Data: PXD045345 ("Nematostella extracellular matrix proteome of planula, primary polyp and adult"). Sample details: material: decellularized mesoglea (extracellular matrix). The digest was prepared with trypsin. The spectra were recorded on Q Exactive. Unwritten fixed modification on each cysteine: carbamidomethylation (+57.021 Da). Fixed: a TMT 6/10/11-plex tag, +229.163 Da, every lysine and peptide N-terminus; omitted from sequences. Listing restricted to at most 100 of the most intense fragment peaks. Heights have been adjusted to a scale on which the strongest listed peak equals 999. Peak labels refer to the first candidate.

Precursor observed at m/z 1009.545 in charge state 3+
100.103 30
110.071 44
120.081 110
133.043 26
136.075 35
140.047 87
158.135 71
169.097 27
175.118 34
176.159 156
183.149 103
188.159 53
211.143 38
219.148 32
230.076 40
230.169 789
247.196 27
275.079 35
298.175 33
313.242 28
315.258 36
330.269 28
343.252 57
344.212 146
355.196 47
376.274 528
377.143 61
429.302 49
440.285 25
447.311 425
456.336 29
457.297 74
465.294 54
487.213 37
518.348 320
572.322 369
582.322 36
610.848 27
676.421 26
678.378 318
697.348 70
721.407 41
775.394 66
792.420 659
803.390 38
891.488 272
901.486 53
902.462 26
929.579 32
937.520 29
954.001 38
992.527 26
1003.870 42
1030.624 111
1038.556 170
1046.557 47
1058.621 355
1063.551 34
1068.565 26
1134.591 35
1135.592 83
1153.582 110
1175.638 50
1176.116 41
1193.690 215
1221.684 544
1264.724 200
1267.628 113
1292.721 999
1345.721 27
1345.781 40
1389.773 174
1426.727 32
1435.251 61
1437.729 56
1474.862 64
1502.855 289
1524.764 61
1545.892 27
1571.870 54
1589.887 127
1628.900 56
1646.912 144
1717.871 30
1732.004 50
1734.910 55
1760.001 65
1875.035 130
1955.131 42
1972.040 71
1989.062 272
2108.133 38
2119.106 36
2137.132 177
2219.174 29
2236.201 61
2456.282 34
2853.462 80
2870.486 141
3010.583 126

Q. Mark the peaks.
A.
120.081,F immonium
133.043,C(cam) immonium
136.075,Y immonium
169.097,internal AP
183.149,internal PI-CO
211.143,internal PI
230.076,internal ND
230.169,intact tag
275.079,internal NC
298.175,internal PIS
344.212,b1
355.196,internal PISG
376.274,y1
377.143,internal NDF
429.302,a2
447.311,y2
457.297,b2
465.294,b4 2+
518.348,y3
572.322,b3
582.322,internal PISGLN
678.378,y4
721.407,internal KEYA
775.394,y5-NH3
792.420,y5
891.488,y6
929.579,b4
937.520,b13 2+
1003.870,p-NH3 3+
1030.624,a5
1038.556,y7
1058.621,b5
1068.565,b15 2+
1153.582,y8
1193.690,a6
1221.684,b6
1264.724,a7
1267.628,y9
1292.721,b7
1389.773,b8
1437.729,y11
1474.862,a9
1502.855,b9
1524.764,y12
1571.870,b10-H2O
1589.887,b10
1628.900,b11-H2O
1646.912,b11
1717.871,y14-NH3
1732.004,a12
1734.910,y14
1760.001,b12
1972.040,b14-NH3
1989.062,b14
2119.106,b15-NH3

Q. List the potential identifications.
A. NLDKEYAPISGLNDFVNCAAK
Probability: 99%